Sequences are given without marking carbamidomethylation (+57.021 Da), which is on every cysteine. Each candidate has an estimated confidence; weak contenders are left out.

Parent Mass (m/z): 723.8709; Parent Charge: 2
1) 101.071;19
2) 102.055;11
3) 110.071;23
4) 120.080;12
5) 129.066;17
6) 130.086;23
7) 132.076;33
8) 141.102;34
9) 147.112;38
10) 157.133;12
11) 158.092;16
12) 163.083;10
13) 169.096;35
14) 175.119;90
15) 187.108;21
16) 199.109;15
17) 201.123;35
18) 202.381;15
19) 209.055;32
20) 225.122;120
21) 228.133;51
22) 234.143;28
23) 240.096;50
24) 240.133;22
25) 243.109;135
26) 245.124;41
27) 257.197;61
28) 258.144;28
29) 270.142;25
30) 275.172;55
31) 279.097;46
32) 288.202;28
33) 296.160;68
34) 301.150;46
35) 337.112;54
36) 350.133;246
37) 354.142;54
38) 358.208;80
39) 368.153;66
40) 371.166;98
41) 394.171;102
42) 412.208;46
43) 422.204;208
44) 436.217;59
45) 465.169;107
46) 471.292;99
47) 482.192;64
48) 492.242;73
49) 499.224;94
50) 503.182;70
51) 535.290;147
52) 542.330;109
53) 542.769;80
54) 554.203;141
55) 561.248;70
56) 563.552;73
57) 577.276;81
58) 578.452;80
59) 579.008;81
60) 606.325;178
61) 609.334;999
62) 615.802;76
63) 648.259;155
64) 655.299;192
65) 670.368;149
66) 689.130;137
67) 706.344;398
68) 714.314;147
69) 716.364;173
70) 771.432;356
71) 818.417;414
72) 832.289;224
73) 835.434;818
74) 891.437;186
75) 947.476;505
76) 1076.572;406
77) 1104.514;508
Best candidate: NQQQITQALM[Oxidation]QK (confidence 99%)
Modifications: oxidation on M10 | Chemical formula: C59H103N19O21S | Theoretical neutral mass: 1445.7297 Da | Precursor error: -1.7 ppm | Share of listed intensity explained: 36% | Backbone bonds with an ion: 9 of 11 | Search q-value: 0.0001 | Protein's organism: Chlamydomonas reinhardtii | Measured neutral mass: 1445.727 Da | Order taken from the database: N1-Q2, T6-Q7
Matched peaks: 101.071 imm. Q, 130.086 y1-NH3, 147.112 y1, 243.109 b2, 258.144 y2-NH3, 275.172 y2, 301.150 internal-TQA, 354.142 b3-NH3, 358.208 y3-CH4SO, 371.166 b3, 422.204 y3, 471.292 y4-CH4SO, 482.192 b4-NH3, 499.224 b4, 535.290 y4, 542.330 y5-CH4SO, 606.325 y5, 771.432 y7-CH4SO, 818.417 y7-NH3, 835.434 y7, 1076.572 y9

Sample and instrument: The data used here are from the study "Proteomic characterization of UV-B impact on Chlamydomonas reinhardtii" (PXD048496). Sample species: Chlamydomonas reinhardtii. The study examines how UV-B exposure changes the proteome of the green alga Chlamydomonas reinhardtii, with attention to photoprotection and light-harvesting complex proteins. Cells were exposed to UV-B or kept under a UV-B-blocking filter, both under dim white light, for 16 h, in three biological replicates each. Sample conditions: material: cells, membrane-enriched pellet; treatment: UV-B; time: 16 h; medium: High Salt Medium. The proteins were cleaved with trypsin. The spectra were recorded on Q Exactive HF.